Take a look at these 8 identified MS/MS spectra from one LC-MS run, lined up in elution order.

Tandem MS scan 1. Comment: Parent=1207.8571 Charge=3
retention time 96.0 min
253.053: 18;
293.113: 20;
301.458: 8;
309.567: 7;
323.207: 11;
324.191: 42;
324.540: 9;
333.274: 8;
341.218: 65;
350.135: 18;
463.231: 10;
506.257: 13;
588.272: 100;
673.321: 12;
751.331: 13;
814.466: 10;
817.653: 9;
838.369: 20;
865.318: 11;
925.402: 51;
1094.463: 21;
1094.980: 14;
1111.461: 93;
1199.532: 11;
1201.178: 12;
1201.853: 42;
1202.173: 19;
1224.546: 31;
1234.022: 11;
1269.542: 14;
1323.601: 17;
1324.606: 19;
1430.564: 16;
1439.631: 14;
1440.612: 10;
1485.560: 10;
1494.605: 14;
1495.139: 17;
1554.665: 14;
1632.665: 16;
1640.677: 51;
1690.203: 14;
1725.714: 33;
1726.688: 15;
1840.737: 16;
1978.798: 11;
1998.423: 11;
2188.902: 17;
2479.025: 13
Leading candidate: QLVYEGAYC(cam)AN(deam)YPLHDGDDDVIGESSYPSNDR selected as M+1 [0.85]
Backbone bonds with an ion: 14 of 31
Identified fragments:
253.053: 18 none;
293.113: 20 internal YE;
301.458: 8 none;
309.567: 7 none;
323.207: 11 b3-H2O;
324.191: 42 b3-NH3;
324.540: 9 none;
333.274: 8 none;
341.218: 65 b3;
350.135: 18 internal YEG;
463.231: 10 internal PLHD;
506.257: 13 none;
588.272: 100 y5;
673.321: 12 b6-NH3;
751.331: 13 y6;
814.466: 10 none;
817.653: 9 none;
838.369: 20 y7;
865.318: 11 none;
925.402: 51 y8;
1094.463: 21 y20++;
1094.980: 14 none;
1111.461: 93 y10;
1199.532: 11 none;
1201.178: 12 none;
1201.853: 42 precursor-NH3+++;
1202.173: 19 none;
1224.546: 31 y11;
1234.022: 11 none;
1269.542: 14 none;
1323.601: 17 y12;
1324.606: 19 y12 isotope;
1430.564: 16 y25++;
1439.631: 14 none;
1440.612: 10 none;
1485.560: 10 none;
1494.605: 14 y27++;
1495.139: 17 none;
1554.665: 14 none;
1632.665: 16 none;
1640.677: 51 y29++;
1690.203: 14 y30++;
1725.714: 33 y16;
1726.688: 15 none;
1840.737: 16 y17;
1978.798: 11 none;
1998.423: 11 none;
2188.902: 17 none;
2479.025: 13 none

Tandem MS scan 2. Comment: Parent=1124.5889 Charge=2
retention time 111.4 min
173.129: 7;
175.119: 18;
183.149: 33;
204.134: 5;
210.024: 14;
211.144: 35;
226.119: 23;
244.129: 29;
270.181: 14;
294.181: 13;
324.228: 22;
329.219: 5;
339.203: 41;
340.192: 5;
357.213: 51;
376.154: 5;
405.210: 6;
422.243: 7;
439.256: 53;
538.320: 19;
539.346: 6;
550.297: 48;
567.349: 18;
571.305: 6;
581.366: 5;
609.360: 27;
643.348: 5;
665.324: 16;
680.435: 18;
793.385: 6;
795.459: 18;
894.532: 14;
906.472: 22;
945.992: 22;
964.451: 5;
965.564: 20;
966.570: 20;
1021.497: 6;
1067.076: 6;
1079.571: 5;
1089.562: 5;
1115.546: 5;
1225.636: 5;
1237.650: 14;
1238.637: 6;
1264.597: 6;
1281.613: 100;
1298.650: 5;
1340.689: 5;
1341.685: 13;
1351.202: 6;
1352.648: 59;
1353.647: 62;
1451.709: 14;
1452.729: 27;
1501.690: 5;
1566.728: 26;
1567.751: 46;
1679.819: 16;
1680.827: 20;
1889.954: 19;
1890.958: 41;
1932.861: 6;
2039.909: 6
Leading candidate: DKLPIIDVAPYDLQDGAQFK selected as M+2 [0.99]
Backbone bonds with an ion: 14 of 19
Identified fragments:
173.129: 7 none;
175.119: 18 none;
183.149: 33 internal LP-CO;
204.134: 5 none;
210.024: 14 none;
211.144: 35 internal LP;
226.119: 23 b2-H2O;
244.129: 29 b2;
270.181: 14 none;
294.181: 13 y2;
324.228: 22 internal LPI;
329.219: 5 a3;
339.203: 41 b3-H2O;
340.192: 5 b3-NH3;
357.213: 51 b3;
376.154: 5 none;
405.210: 6 y3-NH3;
422.243: 7 y3;
439.256: 53 internal PIID;
538.320: 19 internal PIIDV;
539.346: 6 none;
550.297: 48 y5;
567.349: 18 b5;
571.305: 6 none;
581.366: 5 none;
609.360: 27 internal PIIDVA;
643.348: 5 none;
665.324: 16 y6;
680.435: 18 b6;
793.385: 6 y7;
795.459: 18 b7;
894.532: 14 b8;
906.472: 22 y8;
945.992: 22 none;
964.451: 5 none;
965.564: 20 b9;
966.570: 20 b9 isotope;
1021.497: 6 y9;
1067.076: 6 none;
1079.571: 5 none;
1089.562: 5 none;
1115.546: 5 none;
1225.636: 5 none;
1237.650: 14 none;
1238.637: 6 none;
1264.597: 6 y11-NH3;
1281.613: 100 y11;
1298.650: 5 none;
1340.689: 5 b12;
1341.685: 13 b12 isotope;
1351.202: 6 none;
1352.648: 59 y12;
1353.647: 62 y12 isotope;
1451.709: 14 y13;
1452.729: 27 none;
1501.690: 5 none;
1566.728: 26 y14;
1567.751: 46 none;
1679.819: 16 y15;
1680.827: 20 y15 isotope;
1889.954: 19 y17;
1890.958: 41 y17 isotope;
1932.861: 6 none;
2039.909: 6 none

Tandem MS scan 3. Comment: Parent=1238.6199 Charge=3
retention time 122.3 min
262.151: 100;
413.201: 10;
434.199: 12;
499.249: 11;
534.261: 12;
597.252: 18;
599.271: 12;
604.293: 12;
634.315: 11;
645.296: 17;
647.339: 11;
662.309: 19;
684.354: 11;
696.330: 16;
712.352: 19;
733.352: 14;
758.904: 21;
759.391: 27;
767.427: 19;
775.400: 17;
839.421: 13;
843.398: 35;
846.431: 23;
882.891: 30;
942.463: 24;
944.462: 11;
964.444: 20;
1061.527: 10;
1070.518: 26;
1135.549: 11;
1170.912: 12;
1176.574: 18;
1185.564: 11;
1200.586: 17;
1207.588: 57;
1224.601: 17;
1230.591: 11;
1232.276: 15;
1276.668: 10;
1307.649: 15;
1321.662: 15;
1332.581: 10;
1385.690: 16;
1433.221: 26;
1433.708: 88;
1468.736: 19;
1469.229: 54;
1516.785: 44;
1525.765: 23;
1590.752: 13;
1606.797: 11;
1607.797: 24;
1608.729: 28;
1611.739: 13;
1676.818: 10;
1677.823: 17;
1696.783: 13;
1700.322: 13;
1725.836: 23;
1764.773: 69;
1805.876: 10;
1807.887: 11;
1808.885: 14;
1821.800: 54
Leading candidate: LAQGEYIAPEKIEAVYMQ(deam)C(cam)PLVHQVFVYGDSR selected as M+2 [0.90]
Backbone bonds with an ion: 18 of 31
Identified fragments:
262.151: 100 y2;
413.201: 10 y7-H2O++;
434.199: 12 y4;
499.249: 11 b5;
534.261: 12 none;
597.252: 18 y5;
599.271: 12 none;
604.293: 12 y10++;
634.315: 11 a6;
645.296: 17 b6-NH3;
647.339: 11 none;
662.309: 19 b6;
684.354: 11 none;
696.330: 16 y6;
712.352: 19 none;
733.352: 14 none;
758.904: 21 y13++;
759.391: 27 none;
767.427: 19 none;
775.400: 17 b7;
839.421: 13 none;
843.398: 35 y7;
846.431: 23 b8;
882.891: 30 none;
942.463: 24 y8;
944.462: 11 none;
964.444: 20 none;
1061.527: 10 none;
1070.518: 26 y9;
1135.549: 11 y19++;
1170.912: 12 none;
1176.574: 18 y30+++;
1185.564: 11 none;
1200.586: 17 none;
1207.588: 57 y10;
1224.601: 17 none;
1230.591: 11 none;
1232.276: 15 precursor-NH3+++;
1276.668: 10 none;
1307.649: 15 none;
1321.662: 15 b23++;
1332.581: 10 none;
1385.690: 16 b24++;
1433.221: 26 none;
1433.708: 88 y24++;
1468.736: 19 none;
1469.229: 54 y25++;
1516.785: 44 y13;
1525.765: 23 y26++;
1590.752: 13 none;
1606.797: 11 none;
1607.797: 24 none;
1608.729: 28 none;
1611.739: 13 none;
1676.818: 10 y14;
1677.823: 17 y14 isotope;
1696.783: 13 none;
1700.322: 13 y29++;
1725.836: 23 b30++;
1764.773: 69 none;
1805.876: 10 y15;
1807.887: 11 none;
1808.885: 14 none;
1821.800: 54 none

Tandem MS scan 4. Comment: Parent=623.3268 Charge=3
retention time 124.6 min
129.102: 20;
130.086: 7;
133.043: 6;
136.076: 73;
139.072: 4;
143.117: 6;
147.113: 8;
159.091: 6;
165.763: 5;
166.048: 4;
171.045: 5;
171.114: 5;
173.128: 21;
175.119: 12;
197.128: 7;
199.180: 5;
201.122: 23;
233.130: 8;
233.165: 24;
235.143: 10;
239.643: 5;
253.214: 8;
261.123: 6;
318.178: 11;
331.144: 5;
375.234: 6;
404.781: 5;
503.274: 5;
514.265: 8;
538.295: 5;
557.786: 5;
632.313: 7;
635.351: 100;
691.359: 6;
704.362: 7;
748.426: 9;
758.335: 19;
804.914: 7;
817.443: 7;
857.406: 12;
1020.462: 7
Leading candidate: YVPYGPVEDVLPYLSR selected as M+1 [0.90]
Backbone bonds with an ion: 6 of 15
Identified fragments:
129.102: 20 none;
130.086: 7 none;
133.043: 6 none;
136.076: 73 imm Y;
139.072: 4 none;
143.117: 6 none;
147.113: 8 none;
159.091: 6 none;
165.763: 5 none;
166.048: 4 none;
171.045: 5 none;
171.114: 5 none;
173.128: 21 internal LS-CO;
175.119: 12 y1;
197.128: 7 internal VP;
199.180: 5 none;
201.122: 23 internal LS;
233.130: 8 internal PY-CO;
233.165: 24 none;
235.143: 10 a2;
239.643: 5 none;
253.214: 8 none;
261.123: 6 internal PY;
318.178: 11 y5++;
331.144: 5 none;
375.234: 6 y3;
404.781: 5 none;
503.274: 5 none;
514.265: 8 internal PYGPV;
538.295: 5 y4;
557.786: 5 none;
632.313: 7 none;
635.351: 100 y5;
691.359: 6 none;
704.362: 7 none;
748.426: 9 y6;
758.335: 19 none;
804.914: 7 none;
817.443: 7 none;
857.406: 12 none;
1020.462: 7 b9

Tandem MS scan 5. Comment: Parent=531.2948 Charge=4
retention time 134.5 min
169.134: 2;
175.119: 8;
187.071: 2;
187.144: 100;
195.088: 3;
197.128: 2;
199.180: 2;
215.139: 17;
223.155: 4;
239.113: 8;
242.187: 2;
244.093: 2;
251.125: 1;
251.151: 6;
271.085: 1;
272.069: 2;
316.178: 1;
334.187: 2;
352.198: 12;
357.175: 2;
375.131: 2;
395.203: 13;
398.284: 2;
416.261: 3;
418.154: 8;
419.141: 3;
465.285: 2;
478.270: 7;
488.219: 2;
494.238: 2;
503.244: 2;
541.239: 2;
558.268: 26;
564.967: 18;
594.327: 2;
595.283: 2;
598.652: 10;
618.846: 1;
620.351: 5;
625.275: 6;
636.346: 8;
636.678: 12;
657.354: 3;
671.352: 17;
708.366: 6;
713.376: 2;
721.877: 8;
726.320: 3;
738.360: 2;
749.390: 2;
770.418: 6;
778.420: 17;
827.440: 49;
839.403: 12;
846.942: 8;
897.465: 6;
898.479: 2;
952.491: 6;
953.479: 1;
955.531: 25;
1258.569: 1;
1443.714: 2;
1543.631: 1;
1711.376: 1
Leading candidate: TIITHIENMIKGVIYGYR selected as M+1 [0.99]
Backbone bonds with an ion: 13 of 17
Identified fragments:
169.134: 2 none;
175.119: 8 y1;
187.071: 2 none;
187.144: 100 a2;
195.088: 3 none;
197.128: 2 b2-H2O;
199.180: 2 none;
215.139: 17 b2;
223.155: 4 internal HI-CO;
239.113: 8 internal TH;
242.187: 2 internal IK;
244.093: 2 internal EN;
251.125: 1 none;
251.151: 6 internal HI;
271.085: 1 none;
272.069: 2 none;
316.178: 1 none;
334.187: 2 internal ITH-H2O;
352.198: 12 internal ITH;
357.175: 2 internal IEN;
375.131: 2 internal ENM;
395.203: 13 y3;
398.284: 2 none;
416.261: 3 none;
418.154: 8 none;
419.141: 3 none;
465.285: 2 none;
478.270: 7 y8++;
488.219: 2 internal IENM;
494.238: 2 internal HIEN;
503.244: 2 none;
541.239: 2 y4-NH3;
558.268: 26 y4;
564.967: 18 y14+++;
594.327: 2 none;
595.283: 2 none;
598.652: 10 y15+++;
618.846: 1 none;
620.351: 5 none;
625.275: 6 none;
636.346: 8 y16+++;
636.678: 12 y16+++ isotope;
657.354: 3 y11++;
671.352: 17 y5;
708.366: 6 none;
713.376: 2 none;
721.877: 8 y12++;
726.320: 3 none;
738.360: 2 none;
749.390: 2 none;
770.418: 6 y6;
778.420: 17 y13++;
827.440: 49 y7;
839.403: 12 none;
846.942: 8 y14++;
897.465: 6 y15++;
898.479: 2 none;
952.491: 6 none;
953.479: 1 none;
955.531: 25 y8;
1258.569: 1 none;
1443.714: 2 none;
1543.631: 1 none;
1711.376: 1 none

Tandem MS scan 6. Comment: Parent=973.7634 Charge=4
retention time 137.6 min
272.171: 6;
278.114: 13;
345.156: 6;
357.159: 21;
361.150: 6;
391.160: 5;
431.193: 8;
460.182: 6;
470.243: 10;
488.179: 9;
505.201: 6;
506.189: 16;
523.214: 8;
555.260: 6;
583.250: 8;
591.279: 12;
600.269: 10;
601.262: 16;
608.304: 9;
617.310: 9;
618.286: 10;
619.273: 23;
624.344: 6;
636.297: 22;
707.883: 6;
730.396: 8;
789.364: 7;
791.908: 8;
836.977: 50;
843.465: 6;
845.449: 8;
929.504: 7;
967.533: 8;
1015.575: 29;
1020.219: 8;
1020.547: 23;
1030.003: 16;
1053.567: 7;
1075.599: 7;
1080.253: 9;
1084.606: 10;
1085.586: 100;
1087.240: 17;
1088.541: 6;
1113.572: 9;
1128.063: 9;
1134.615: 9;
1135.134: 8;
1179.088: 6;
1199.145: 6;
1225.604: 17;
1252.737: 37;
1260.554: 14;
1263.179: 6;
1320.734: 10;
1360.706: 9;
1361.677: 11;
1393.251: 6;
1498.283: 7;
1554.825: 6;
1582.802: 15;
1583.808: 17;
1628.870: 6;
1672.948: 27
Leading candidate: GSTYNIPVC(cam)IFLQETHPFIPPLVYVRPTSTMAIK selected as M+2 [0.90]
Backbone bonds with an ion: 9 of 33
Identified fragments:
272.171: 6 none;
278.114: 13 internal YN;
345.156: 6 none;
357.159: 21 internal PVC(cam);
361.150: 6 none;
391.160: 5 b4-H2O;
431.193: 8 none;
460.182: 6 none;
470.243: 10 internal IPVC(cam);
488.179: 9 none;
505.201: 6 b5-H2O;
506.189: 16 b5-NH3;
523.214: 8 b5;
555.260: 6 none;
583.250: 8 none;
591.279: 12 none;
600.269: 10 none;
601.262: 16 none;
608.304: 9 a6;
617.310: 9 internal PVC(cam)IF;
618.286: 10 b6-H2O;
619.273: 23 b6-NH3;
624.344: 6 none;
636.297: 22 b6;
707.883: 6 none;
730.396: 8 internal PVC(cam)IFL;
789.364: 7 none;
791.908: 8 none;
836.977: 50 y15++;
843.465: 6 none;
845.449: 8 none;
929.504: 7 none;
967.533: 8 none;
1015.575: 29 y18++;
1020.219: 8 y26+++;
1020.547: 23 y26+++ isotope;
1030.003: 16 none;
1053.567: 7 none;
1075.599: 7 y19-NH3++;
1080.253: 9 none;
1084.606: 10 none;
1085.586: 100 y28+++;
1087.240: 17 none;
1088.541: 6 none;
1113.572: 9 none;
1128.063: 9 none;
1134.615: 9 y20++;
1135.134: 8 none;
1179.088: 6 none;
1199.145: 6 y21++;
1225.604: 17 none;
1252.737: 37 none;
1260.554: 14 none;
1263.179: 6 y22++;
1320.734: 10 none;
1360.706: 9 none;
1361.677: 11 none;
1393.251: 6 y24++;
1498.283: 7 none;
1554.825: 6 none;
1582.802: 15 none;
1583.808: 17 none;
1628.870: 6 none;
1672.948: 27 y15

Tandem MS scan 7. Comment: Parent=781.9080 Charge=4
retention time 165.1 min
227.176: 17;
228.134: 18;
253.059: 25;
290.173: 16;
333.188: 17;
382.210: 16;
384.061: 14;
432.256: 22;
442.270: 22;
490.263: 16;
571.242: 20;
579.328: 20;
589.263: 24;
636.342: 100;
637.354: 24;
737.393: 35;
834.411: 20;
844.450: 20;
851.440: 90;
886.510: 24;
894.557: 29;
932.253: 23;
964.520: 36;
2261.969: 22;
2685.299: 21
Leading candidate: IDC(cam)SLLSSQIAVLSHIATSYLNTGFVTGR selected as M+1 [0.85]
Backbone bonds with an ion: 8 of 28
Identified fragments:
227.176: 17 internal LL;
228.134: 18 internal LN;
253.059: 25 none;
290.173: 16 none;
333.188: 17 y3;
382.210: 16 none;
384.061: 14 none;
432.256: 22 y4;
442.270: 22 none;
490.263: 16 none;
571.242: 20 none;
579.328: 20 y5;
589.263: 24 b5;
636.342: 100 y6;
637.354: 24 none;
737.393: 35 y7;
834.411: 20 y8-NH3;
844.450: 20 none;
851.440: 90 y8;
886.510: 24 none;
894.557: 29 none;
932.253: 23 none;
964.520: 36 y9;
2261.969: 22 none;
2685.299: 21 none

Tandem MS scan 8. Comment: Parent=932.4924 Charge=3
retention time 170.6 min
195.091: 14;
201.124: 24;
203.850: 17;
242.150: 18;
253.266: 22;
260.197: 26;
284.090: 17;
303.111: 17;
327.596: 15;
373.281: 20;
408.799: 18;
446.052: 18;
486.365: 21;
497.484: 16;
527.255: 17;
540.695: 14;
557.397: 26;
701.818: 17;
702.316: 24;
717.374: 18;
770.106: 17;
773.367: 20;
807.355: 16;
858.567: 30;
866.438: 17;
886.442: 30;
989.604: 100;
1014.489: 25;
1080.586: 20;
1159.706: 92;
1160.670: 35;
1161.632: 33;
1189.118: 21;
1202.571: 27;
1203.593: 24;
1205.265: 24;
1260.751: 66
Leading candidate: SRNEANTIQGMMSLTGLMTSLALLLK selected as M+2 [0.90]
Backbone bonds with an ion: 12 of 25
Identified fragments:
195.091: 14 none;
201.124: 24 internal SL;
203.850: 17 none;
242.150: 18 internal IQ;
253.266: 22 none;
260.197: 26 y2;
284.090: 17 none;
303.111: 17 none;
327.596: 15 none;
373.281: 20 y3;
408.799: 18 none;
446.052: 18 none;
486.365: 21 y4;
497.484: 16 none;
527.255: 17 b10-H2O++;
540.695: 14 none;
557.397: 26 y5;
701.818: 17 b13-H2O++;
702.316: 24 b13-NH3++;
717.374: 18 none;
770.106: 17 none;
773.367: 20 b7;
807.355: 16 none;
858.567: 30 y8;
866.438: 17 none;
886.442: 30 b8;
989.604: 100 y9;
1014.489: 25 b9;
1080.586: 20 none;
1159.706: 92 y11;
1160.670: 35 none;
1161.632: 33 none;
1189.118: 21 none;
1202.571: 27 b11;
1203.593: 24 none;
1205.265: 24 none;
1260.751: 66 y12

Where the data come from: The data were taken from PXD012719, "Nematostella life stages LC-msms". The sample was taken from Nematostella vectensis. The proteins had been digested by trypsin. Fragmentation by HCD; spectra measured on Q Exactive.